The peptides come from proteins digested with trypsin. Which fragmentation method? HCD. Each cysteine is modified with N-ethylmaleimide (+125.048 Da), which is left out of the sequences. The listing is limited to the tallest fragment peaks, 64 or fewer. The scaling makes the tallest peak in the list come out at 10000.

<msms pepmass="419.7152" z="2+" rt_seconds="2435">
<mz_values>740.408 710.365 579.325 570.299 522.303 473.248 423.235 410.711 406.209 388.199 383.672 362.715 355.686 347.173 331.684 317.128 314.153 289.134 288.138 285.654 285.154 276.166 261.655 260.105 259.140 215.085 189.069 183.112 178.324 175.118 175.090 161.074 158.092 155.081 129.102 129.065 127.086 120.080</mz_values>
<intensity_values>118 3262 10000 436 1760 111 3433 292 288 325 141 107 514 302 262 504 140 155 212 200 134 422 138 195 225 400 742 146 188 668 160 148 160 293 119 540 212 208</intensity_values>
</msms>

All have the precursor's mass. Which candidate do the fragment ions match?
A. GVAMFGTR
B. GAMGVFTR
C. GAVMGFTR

Choose B, GAMGVFTR. Compare the matched b and y ions: 2 for A, 11 for B and 6 for C.

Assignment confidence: very strong, 99%
Assigned peaks:
| m/z | ion |
|---|---|
| 120.08 | immonium F |
| 129.07 | b2 |
| 158.09 | y1-NH3 |
| 161.07 | internal-MG-CO |
| 175.12 | y1 |
| 189.07 | internal-MG |
| 259.14 | y2-NH3 |
| 260.11 | b3 |
| 261.66 | y4^2 |
| 276.17 | y2 |
| 288.14 | internal-MGV |
| 289.13 | a4 |
| 317.13 | b4 |
| 347.17 | y6-NH3^2 |
| 355.69 | y6^2 |
| 406.21 | y3-NH3 |
| 410.71 | precursor-H2O^2 |
| 423.24 | y3 |
| 522.30 | y4 |
| 579.33 | y5 |
| 710.37 | y6 |